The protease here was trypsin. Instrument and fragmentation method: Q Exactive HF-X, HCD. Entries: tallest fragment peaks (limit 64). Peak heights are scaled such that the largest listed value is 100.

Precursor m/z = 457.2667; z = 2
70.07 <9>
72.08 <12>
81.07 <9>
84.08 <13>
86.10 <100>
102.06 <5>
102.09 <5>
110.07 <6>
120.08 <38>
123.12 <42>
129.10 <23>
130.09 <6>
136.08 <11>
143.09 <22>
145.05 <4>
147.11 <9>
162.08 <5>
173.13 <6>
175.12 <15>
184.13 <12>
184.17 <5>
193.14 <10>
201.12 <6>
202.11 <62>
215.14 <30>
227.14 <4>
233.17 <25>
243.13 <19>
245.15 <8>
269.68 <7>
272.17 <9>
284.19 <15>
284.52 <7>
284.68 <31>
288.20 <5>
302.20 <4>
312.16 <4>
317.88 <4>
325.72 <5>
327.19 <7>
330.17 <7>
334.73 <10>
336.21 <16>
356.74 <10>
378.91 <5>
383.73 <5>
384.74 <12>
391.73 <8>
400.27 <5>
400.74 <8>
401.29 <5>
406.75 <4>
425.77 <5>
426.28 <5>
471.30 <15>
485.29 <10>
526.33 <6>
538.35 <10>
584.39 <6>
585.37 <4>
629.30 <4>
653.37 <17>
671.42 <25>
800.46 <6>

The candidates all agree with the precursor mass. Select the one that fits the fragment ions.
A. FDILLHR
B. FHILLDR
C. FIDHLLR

Choice C (FIDHLLR). Match counts for b and y ions: 4 for A, 2 for B and 8 for C.

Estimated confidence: very strong, 99%
Interpreted peaks:
- 175.12: y1
- 288.20: y2
- 401.29: y3
- 538.35: y4
- 269.68: y4(2+)
- 653.37: y5
- 327.19: y5(2+)
- 383.73: y6(2+)
- 233.17: a2
- 86.10: imm L/I
- 110.07: imm H
- 120.08: imm F